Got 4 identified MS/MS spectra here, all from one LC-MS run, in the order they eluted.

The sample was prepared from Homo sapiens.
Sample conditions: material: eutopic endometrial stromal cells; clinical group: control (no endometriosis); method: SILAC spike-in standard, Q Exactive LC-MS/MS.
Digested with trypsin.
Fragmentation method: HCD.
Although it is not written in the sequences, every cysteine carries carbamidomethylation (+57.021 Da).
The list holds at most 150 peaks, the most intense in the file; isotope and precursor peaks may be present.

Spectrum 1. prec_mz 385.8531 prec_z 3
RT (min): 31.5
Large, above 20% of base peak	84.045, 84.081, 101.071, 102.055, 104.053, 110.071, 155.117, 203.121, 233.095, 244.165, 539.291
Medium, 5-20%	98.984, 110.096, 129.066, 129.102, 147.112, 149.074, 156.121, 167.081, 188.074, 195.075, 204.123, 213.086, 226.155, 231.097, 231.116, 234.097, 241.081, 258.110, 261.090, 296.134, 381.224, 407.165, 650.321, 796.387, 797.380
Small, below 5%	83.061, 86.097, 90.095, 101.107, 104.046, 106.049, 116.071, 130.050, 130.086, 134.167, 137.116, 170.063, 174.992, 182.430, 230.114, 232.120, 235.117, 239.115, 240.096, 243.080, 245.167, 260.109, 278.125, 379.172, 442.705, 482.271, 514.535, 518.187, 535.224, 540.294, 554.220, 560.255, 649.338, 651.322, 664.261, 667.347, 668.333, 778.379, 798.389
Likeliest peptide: VMQ[Deamidated]EQGTHPK
How sure: fairly high
Competing matches: -
Modified residues: deamidation on Q3 | Cleavages seen: 8 of 9 | Taxon: Homo sapiens | Order not fixed by the main ion series: V1-M2
Assignments: 84.045 -> immonium E-H2O | 84.081 -> immonium K-NH3 | 101.071 -> immonium Q | 101.107 -> immonium K | 102.055 -> immonium E | 104.053 -> immonium M | 110.071 -> immonium H | 129.102 -> y1-H2O | 130.086 -> y1-NH3 | 147.112 -> y1 | 203.121 -> a2 | 204.123 -> a2 M+1 | 226.155 -> y2-H2O | 231.116 -> b2 | 232.120 -> b2 M+1 | 244.165 -> y2 | 245.167 -> y2 M+1 | 278.125 -> internal GTH-H2O | 296.134 -> internal GTH | 381.224 -> y3 | 482.271 -> y4 | 518.187 -> internal MQ[Deamidated]EQ | 539.291 -> y5 | 540.294 -> y5 M+1 | 649.338 -> y6-H2O | 650.321 -> y6-NH3 | 651.322 -> y6-NH3 M+1 | 667.347 -> y6 | 778.379 -> y7-H2O | 796.387 -> y7

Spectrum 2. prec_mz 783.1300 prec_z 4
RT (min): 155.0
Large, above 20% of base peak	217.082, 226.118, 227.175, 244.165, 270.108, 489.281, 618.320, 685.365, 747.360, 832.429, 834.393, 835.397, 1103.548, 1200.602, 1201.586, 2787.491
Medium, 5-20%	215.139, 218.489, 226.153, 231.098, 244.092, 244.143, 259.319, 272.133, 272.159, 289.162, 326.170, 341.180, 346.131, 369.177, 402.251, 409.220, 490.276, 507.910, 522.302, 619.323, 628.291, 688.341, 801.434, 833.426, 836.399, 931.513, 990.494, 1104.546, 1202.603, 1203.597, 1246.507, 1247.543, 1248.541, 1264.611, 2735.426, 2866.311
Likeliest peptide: KLTEESLTSDAANDNHIVAEGVSEESLNR with an M+1 precursor
How sure: fairly high
Competing matches: -
Modified residues: none | Cleavages seen: 11 of 28 | Taxon: Homo sapiens | Order not fixed by the main ion series: K1-E5, T8-A12, N13-E20, G21-V22, N28-R29
Assignments: 272.133 -> y2-NH3 | 289.162 -> y2 | 402.251 -> y3 | 489.281 -> y4 | 618.320 -> y5 | 619.323 -> y5 M+1 | 628.291 -> y17+++ | 688.341 -> b6 | 747.360 -> y6 | 801.434 -> b7 | 834.393 -> y7 | 835.397 -> y7 M+1 | 836.399 -> y7 M+2 | 990.494 -> y9 | 1264.611 -> y24++

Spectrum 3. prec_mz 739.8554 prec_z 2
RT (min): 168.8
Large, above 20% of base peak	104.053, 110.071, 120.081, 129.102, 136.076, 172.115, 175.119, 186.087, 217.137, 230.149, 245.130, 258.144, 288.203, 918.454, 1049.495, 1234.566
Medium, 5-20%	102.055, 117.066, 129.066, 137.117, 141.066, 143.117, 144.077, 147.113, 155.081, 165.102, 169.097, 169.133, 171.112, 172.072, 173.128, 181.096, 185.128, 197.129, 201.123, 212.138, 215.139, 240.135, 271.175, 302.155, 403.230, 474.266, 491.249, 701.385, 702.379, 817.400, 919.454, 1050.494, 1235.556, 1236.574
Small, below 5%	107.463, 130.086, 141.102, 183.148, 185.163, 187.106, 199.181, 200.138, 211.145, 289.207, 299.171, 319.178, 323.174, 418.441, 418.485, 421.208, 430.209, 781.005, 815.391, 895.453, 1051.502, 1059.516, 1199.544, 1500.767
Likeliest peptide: MLGQMTDQ[Deamidated]VADLR
How sure: high
Competing matches: -
Modified residues: deamidation on Q8 | Cleavages seen: 10 of 12 | Taxon: Homo sapiens | Order not fixed by the main ion series: M1-L2, Q8-V9
Assignments: 104.053 -> immonium M | 175.119 -> y1 | 217.137 -> a2 | 245.130 -> b2 | 271.175 -> y2-NH3 | 288.203 -> y2 | 289.207 -> y2 M+1 | 299.171 -> internal LGQ | 302.155 -> b3 | 403.230 -> y3 | 430.209 -> b4 | 474.266 -> y4 | 702.379 -> y6 | 817.400 -> y7 | 918.454 -> y8 | 919.454 -> y8 M+1 | 1049.495 -> y9 | 1050.494 -> y9 M+1 | 1051.502 -> y9 M+2 | 1234.566 -> y11

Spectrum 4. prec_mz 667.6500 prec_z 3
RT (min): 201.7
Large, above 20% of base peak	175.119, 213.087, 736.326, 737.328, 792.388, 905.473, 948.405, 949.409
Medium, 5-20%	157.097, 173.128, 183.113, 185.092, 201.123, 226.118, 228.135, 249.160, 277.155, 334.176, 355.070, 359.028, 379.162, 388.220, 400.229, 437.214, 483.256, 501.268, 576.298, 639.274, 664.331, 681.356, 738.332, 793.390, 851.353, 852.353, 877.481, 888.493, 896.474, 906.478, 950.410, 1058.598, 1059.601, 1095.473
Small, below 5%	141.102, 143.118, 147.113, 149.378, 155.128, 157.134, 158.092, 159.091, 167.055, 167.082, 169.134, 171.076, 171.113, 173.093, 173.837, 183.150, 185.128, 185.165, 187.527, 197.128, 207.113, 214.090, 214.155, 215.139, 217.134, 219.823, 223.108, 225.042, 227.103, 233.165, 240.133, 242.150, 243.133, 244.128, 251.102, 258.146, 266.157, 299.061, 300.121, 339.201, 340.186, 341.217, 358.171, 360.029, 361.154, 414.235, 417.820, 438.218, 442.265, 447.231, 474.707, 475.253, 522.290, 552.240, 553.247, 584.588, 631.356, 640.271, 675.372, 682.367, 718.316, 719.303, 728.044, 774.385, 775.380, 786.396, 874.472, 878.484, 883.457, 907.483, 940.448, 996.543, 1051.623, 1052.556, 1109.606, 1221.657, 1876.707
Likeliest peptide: KDGLSYQIFPDPSDFDR with an M+1 precursor
How sure: fairly high
Competing matches: -
Modified residues: none | Cleavages seen: 13 of 16 | Taxon: Homo sapiens | Order not fixed by the main ion series: K1-D2, G3-L4, F15-D16
Assignments: 143.118 -> internal GL-CO | 157.097 -> internal PS-CO | 158.092 -> y1-NH3 | 167.082 -> internal PS-H2O | 171.113 -> internal GL | 173.128 -> internal LS-CO | 175.119 -> y1 | 183.113 -> internal LS-H2O | 185.092 -> internal PS | 201.123 -> internal LS | 213.087 -> internal PD | 214.090 -> internal PD M+1 | 214.155 -> internal QI-CO | 223.108 -> internal SY-CO | 226.118 -> b2-H2O | 227.103 -> b2-NH3 | 240.133 -> internal GLS-H2O | 242.150 -> internal QI | 244.128 -> b2 | 251.102 -> internal SY | 258.146 -> internal GLS | 300.121 -> internal DPS | 379.162 -> internal SYQ | 414.235 -> b4 | 437.214 -> y3 | 438.218 -> y3 M+1 | 474.707 -> y8++ | 483.256 -> b5-H2O | 501.268 -> b5 | 552.240 -> y4 | 553.247 -> y4 M+1 | 639.274 -> y5 | 664.331 -> b6 | 718.316 -> y6-H2O | 719.303 -> y6-NH3 | 736.326 -> y6 | 737.328 -> y6 M+1 | 738.332 -> y6 M+2 | 774.385 -> b7-H2O | 792.388 -> b7 | 793.390 -> b7 M+1 | 851.353 -> y7 | 852.353 -> y7 M+1 | 877.481 -> a8 | 878.484 -> a8 M+1 | 905.473 -> b8 | 906.478 -> b8 M+1 | 907.483 -> b8 M+2 | 948.405 -> y8 | 949.409 -> y8 M+1 | 950.410 -> y8 M+2 | 1095.473 -> y9